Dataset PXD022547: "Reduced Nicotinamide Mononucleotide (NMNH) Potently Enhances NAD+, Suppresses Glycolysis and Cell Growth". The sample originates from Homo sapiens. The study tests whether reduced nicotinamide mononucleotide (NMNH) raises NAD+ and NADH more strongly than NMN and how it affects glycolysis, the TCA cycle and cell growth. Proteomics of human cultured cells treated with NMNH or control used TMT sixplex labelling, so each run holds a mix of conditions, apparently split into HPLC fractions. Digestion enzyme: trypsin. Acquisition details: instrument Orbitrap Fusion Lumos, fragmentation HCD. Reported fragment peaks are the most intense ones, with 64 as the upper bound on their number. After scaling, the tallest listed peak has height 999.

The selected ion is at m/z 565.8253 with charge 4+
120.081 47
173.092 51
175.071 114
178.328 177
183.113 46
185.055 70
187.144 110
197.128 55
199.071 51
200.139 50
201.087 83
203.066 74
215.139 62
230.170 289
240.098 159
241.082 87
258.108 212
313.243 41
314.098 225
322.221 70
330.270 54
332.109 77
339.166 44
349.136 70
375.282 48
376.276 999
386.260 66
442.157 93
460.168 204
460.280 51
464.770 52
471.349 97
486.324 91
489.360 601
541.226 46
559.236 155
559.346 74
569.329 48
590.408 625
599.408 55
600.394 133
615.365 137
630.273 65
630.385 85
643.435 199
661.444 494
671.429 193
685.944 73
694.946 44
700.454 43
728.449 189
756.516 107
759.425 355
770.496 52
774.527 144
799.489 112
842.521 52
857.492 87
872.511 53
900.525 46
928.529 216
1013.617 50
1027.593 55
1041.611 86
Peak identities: 376.276 is y1 +K[TMT6plex]; 489.360 is y2 +L; 590.408 is y3 +T; 661.444 is y4 +A; 774.527 is y5 +L; 694.946 is y8²⁺ +K[TMT6plex]QE; 203.066 is b2 +DS; 332.109 is b3 +E; 460.168 is b4 +Q; 559.236 is b5 +V; 630.273 is b6 +A; 471.349 is y2-H2O; 643.435 is y4-H2O; 322.221 is y4-H2O²⁺; 756.516 is y5-H2O; 1013.617 is y7-H2O; 685.944 is y8-H2O²⁺; 842.521 is y11-H2O²⁺; 185.055 is b2-H2O; 314.098 is b3-H2O; 442.157 is b4-H2O; 541.226 is b5-H2O; 175.071 is a2; 173.092 is internal-AT; 187.144 is internal-TL-CO; 197.128 is internal-TL-H2O; 201.087 is internal-AE; 215.139 is internal-TL; 240.098 is internal-EQ-H2O; 258.108 is internal-EQ; 486.324 is internal-K[TMT6plex]Q; 599.408 is internal-LK[TMT6plex]Q; 600.394 is internal-ELK[TMT6plex]; 615.365 is internal-K[TMT6plex]QE; 671.429 is internal-AELK[TMT6plex]; 728.449 is internal-ELK[TMT6plex]Q; 230.170 is tag ion
Match: DSEQVAELK[TMT6plex]QELATLK[TMT6plex] [near certain, 99%]
Modified residues: a TMT 6/10/11-plex tag on K9 and a TMT 6/10/11-plex tag on K16
Calculated mass: 2259.2728 Da
Matched intensity: 75%
Backbone bonds with an ion: 11 of 15
Neutral mass: 2259.272 Da
Stretches of unproven order: D1-S2, E7-L8, K9-E11